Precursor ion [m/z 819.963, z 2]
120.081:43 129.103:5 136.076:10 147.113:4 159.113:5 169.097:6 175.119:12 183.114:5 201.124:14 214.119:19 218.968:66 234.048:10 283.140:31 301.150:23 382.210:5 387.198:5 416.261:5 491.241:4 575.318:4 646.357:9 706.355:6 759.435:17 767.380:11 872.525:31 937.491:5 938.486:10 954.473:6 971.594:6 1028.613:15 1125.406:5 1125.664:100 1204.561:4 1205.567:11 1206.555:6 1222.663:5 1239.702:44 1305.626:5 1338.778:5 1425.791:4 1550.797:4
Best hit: VNSVNPGVIITELQR
Assignment confidence: 99%
Modifications: none
Calculated mass: 1637.9101 Da
Share of listed intensity explained: 57%
Cleavages seen: 11 of 14
Protein's organism: Drosophila melanogaster
Residues whose order the peaks leave open: V1-N2, T11-E12, L13-Q14
Annotated peaks:
y1 175.12
y3 416.26
y5 646.36
y6 759.44
y7 872.53
y8 971.59
y9 1028.61
y10 1125.66
y11 1239.70
y12 1338.78
y13 1425.79
b2 214.12
b3 301.15
y11-NH3 1222.66
b3-H2O 283.14
b4-H2O 382.21

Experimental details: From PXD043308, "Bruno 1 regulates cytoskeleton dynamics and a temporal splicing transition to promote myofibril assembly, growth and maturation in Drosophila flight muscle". In terms of species, the sample is from Drosophila melanogaster. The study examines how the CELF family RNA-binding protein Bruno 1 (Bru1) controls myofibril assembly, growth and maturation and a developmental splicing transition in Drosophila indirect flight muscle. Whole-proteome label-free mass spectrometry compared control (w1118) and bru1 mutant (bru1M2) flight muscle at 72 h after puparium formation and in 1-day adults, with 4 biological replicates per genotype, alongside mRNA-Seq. Recorded for this sample: material: flight muscle. Proteolysis: trypsin. Acquisition: HCD on Q Exactive HF.